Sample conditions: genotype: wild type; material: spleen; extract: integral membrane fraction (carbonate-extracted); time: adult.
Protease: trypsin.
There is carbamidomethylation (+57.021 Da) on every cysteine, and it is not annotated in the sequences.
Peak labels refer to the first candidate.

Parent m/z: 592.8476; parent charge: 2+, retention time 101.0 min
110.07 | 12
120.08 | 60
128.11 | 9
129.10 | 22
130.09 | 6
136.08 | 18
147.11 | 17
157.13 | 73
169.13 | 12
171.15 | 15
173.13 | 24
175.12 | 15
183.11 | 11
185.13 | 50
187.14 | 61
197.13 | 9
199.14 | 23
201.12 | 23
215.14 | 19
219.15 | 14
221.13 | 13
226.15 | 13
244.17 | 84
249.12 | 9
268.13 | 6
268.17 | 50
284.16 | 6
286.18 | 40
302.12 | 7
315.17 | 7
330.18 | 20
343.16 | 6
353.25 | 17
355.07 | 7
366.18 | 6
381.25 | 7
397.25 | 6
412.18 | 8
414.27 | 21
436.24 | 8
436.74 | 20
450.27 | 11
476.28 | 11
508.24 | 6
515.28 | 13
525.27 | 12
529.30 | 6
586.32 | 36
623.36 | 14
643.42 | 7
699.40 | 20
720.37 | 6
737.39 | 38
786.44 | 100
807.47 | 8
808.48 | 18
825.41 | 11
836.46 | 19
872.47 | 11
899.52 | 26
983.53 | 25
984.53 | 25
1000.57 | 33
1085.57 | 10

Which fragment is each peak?
mz,ion
129.10,y1-H2O
130.09,y1-NH3
147.11,y1
157.13,a2
173.13,IS-CO internal
183.11,IS-H2O internal
185.13,b2
187.14,LT-CO internal
197.13,LT-H2O internal
201.12,IS internal
215.14,LT internal
226.15,y2-H2O
244.17,y2
268.17,b3-H2O
286.18,b3
343.16,IGDG internal
381.25,b4-H2O
397.25,y4-NH3
414.27,y4
529.30,y5
586.32,y6
699.40,y7
786.44,y8
899.52,y9
983.53,y10-NH3
984.53,y10-NH3 isotope
1000.57,y10

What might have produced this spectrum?
  ALTISIGDGLPK (confidence 99%)